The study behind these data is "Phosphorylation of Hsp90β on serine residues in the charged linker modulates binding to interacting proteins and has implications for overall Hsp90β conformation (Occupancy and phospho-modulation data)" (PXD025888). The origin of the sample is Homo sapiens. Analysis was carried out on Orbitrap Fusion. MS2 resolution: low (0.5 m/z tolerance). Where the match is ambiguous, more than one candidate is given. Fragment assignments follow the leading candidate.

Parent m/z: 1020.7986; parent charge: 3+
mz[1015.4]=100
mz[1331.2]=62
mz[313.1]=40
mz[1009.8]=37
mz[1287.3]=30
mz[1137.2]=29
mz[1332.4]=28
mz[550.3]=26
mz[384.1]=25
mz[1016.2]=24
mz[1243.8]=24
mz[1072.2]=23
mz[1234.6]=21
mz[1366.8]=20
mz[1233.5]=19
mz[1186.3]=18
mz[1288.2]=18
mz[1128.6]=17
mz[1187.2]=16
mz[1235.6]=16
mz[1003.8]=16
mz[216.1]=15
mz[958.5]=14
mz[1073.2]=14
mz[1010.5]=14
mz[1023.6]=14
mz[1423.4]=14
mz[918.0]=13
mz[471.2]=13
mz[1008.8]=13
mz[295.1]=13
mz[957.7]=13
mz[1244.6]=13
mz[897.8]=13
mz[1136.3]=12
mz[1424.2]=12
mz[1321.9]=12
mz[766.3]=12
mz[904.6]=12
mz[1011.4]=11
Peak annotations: no assignments
Candidate: unidentified
Observed mass: 3059.374 Da